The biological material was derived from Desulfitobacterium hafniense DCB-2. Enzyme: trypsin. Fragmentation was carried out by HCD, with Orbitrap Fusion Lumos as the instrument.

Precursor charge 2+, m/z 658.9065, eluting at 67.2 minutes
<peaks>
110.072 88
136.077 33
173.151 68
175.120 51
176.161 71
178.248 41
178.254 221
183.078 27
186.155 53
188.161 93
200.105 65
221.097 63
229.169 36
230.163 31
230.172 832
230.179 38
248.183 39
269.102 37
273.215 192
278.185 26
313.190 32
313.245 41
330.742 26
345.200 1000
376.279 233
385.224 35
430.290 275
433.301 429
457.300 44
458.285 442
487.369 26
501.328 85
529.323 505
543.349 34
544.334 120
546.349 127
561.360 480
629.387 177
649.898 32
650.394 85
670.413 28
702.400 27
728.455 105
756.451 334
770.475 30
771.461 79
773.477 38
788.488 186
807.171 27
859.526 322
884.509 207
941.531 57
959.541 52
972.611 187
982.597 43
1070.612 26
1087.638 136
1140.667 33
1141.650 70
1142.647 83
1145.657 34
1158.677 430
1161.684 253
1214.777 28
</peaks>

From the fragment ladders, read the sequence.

From precursor m/z 658.9065 and charge 2+, the neutral mass comes to 1315.798 Da.

y series read C-terminus first; origin at water plus a proton (19.018):
y1 376.279: +357.261 = K(+229.16)
y2 433.301: +57.022 = G
y3 561.360: +128.059 = Q
y5 788.488: +227.128 = a mass that would fit A + R, or L/I + N, or Q + V
y6 859.526: +71.038 = A
y7 972.611: +113.085 = L/I
Delta (MH+ - last y): 344.19 = D with the terminal +229.16

b series, read from the N-terminus, beginning at a proton (1.007):
b1 345.200: +344.193 = D with the terminal +229.16
b2 458.285: +113.085 = L/I
b3 529.323: +71.038 = A
b5 756.451: +227.128 = a mass that would fit A + R, or L/I + N, or Q + V
b6 884.509: +128.058 = Q
b7 941.531: +57.022 = G
MH+ - H2O - last b ion: 357.26 = K(+229.16)

Combined: [+229.1629]-DLA(227.128 Da)QGK[+229.1629]. These steps give only the mass of each gap. Each L may be isoleucine.

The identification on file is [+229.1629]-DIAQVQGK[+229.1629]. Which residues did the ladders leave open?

Gap 227.128 -> QV (227.127)
Peptide mass: 1315.787 Da (calculated).

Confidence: confident, 99%
Fragment assignments: {"b1": 345.200, "tag ion": 230.172, "b3": 529.323, "y3": 561.360, "b2": 458.285, "y2": 433.301, "b5": 756.451, "y6": 859.526, "a2": 430.290, "y1": 376.279, "b6": 884.509, "y7": 972.611, "y5": 788.488, "y3-17": 544.334, "a5": 728.455, "a3": 501.328, "p-17^2+": 650.394, "y5-17": 771.461, "internal AQ": 200.105, "b7": 941.531, "y3-18": 543.349, "internal IAQ": 313.190, "p-18^2+": 649.898}